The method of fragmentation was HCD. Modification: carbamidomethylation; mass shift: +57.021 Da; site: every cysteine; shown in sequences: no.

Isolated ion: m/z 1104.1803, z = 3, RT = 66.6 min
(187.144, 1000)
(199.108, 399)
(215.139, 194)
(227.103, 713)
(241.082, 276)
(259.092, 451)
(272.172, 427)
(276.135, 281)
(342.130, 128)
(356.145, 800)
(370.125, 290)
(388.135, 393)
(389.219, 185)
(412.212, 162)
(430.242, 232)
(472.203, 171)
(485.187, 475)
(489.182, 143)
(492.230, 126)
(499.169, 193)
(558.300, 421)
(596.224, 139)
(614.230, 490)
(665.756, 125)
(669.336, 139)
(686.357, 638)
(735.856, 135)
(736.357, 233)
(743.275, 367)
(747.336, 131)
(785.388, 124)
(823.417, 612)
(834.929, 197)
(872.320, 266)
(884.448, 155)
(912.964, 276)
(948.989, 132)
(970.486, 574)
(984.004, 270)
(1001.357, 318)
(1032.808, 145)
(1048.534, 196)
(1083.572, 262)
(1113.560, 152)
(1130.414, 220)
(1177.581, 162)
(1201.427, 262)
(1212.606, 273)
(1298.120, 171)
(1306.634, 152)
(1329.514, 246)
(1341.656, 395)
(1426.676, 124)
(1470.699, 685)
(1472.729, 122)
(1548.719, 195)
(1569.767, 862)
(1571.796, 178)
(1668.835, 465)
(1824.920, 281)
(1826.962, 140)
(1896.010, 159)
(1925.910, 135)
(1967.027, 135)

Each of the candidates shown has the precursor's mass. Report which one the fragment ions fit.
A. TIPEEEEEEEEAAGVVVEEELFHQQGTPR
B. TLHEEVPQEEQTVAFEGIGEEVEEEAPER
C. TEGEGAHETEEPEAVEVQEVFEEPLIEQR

A, namely TIPEEEEEEEEAAGVVVEEELFHQQGTPR.

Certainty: confident
What each peak is:
y2 +PR	272.172
y4 +GT	430.242
y5 +Q	558.300
y6 +Q	686.357
y7 +H	823.417
y7++	412.212
y8 +F	970.486
y9 +L	1083.572
y10 +E	1212.606
y11 +E	1341.656
y12 +E	1470.699
y12++	735.856
y13 +V	1569.767
y13++	785.388
y14 +V	1668.835
y14++	834.929
y15++ +V	884.448
y16 +G	1824.920
y16++	912.964
y18++ +AA	984.004
y19++ +E	1048.534
y21++ +EE	1177.581
y27+++	1032.808
b2 +TI	215.139
y6-NH3	669.336
a2	187.144
internal TP	199.108
internal PE	227.103
internal EE-H2O	241.082
internal EE	259.092
internal PEE	356.145
internal EEE-H2O	370.125
internal EEE	388.135
internal PEEE	485.187
internal PEEEE	614.230
internal PEEEEE	743.275
y12++ M+1	736.357